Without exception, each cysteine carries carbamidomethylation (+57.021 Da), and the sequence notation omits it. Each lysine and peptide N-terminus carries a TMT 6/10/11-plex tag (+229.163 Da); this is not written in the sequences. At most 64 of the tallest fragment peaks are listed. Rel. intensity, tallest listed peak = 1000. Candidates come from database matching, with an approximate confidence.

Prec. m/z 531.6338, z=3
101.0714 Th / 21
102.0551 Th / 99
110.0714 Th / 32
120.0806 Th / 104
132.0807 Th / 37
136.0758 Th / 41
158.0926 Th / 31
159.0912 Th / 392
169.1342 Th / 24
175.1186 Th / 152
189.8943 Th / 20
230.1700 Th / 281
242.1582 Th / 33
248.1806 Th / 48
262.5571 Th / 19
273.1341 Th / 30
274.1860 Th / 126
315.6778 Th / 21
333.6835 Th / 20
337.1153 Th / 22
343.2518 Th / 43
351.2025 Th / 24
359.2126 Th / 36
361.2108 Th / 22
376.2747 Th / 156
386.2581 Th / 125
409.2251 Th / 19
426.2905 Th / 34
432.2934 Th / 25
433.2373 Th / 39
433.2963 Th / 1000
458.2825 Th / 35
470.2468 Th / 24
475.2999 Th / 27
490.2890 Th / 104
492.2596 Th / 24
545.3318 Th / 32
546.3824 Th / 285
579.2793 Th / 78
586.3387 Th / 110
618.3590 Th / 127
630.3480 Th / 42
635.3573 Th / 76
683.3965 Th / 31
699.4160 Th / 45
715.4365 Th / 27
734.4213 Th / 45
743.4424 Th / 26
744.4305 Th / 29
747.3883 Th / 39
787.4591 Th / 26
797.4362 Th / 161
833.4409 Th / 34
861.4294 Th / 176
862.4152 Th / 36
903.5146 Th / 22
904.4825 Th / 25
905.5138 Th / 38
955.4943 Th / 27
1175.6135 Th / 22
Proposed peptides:
* LM[+15.9949]QENWIGK: 99%
Modifications: oxidation on M2
Formula: C66[13C]8H119N15[15N]2O19S
Calculated mass: 1591.8798 Da
Precursor mass error: -0.1 ppm
Explained intensity: 59%
Source protein: Leucine--tRNA ligase (leuS, A0A3T1CFA5)
Observed mass: 1591.880 Da
Order taken from the database: Q3-E4
Marked peaks:
101.0714,Imm-Q
102.0551,Imm-E
159.0912,Imm-W
230.1700,intact tag
343.2518,b(1)+
376.2747,y(1)+
426.2905,b(2)-CH4SO+
433.2963,y(2)+
490.2890,b(2)+
546.3824,y(3)+
715.4365,y(4)-NH3+
747.3883,b(4)+
797.4362,b(5)-CH4SO+
833.4409,a(5)+
861.4294,b(5)+

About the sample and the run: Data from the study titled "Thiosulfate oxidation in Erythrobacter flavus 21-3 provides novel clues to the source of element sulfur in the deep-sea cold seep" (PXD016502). The sample was sourced from Qipengyuania flava. The study asks how the cold-seep bacterium Erythrobacter flavus 21-3, which lacks the Sox complex, oxidises thiosulfate and makes zero-valent sulfur. TMT proteomics compared cells grown in 2216E medium with or without 40 mM thiosulfate, harvested at 18 h and 36 h, in three biological replicates. Candidate genes were then tested with knockout mutants. Proteins were cut into peptides with trypsin. Instrument: Q Exactive Plus (fragmentation by HCD).